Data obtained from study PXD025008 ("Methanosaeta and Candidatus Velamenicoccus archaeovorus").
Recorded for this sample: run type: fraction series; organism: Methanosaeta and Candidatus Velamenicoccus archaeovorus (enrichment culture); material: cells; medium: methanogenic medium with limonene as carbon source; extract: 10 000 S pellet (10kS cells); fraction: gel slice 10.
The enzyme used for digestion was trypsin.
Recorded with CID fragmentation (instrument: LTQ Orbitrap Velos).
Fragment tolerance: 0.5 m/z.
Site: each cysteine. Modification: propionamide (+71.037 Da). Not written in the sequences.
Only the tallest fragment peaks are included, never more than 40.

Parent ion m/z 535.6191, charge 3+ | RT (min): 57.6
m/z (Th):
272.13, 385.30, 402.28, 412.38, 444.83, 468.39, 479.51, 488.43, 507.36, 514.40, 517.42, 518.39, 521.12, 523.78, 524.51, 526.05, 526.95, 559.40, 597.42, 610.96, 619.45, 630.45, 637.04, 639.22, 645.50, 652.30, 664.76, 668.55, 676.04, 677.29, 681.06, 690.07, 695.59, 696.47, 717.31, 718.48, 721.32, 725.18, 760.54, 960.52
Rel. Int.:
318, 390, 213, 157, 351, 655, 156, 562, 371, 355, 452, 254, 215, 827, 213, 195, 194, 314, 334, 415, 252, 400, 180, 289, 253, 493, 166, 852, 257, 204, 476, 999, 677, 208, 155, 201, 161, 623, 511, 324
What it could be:
* LINAFASQDLM(ox)LPR - very strong, 99%
Modifications: oxidation on M11; Mass error: -2.3 ppm; Order taken from the database: N3-A4, L10-M11, P13-R14
Fragment matches:
mz,ion
272.13,y2
385.30,y3
645.50,y5
760.54,y6
444.83,y7²⁺
488.43,y8²⁺
523.78,y9²⁺
597.42,y10²⁺
690.07,y12²⁺
412.38,b4
559.40,b5
630.45,b6
960.52,b9
610.96,b11²⁺
514.40,y4-H2O
479.51,y8-H2O²⁺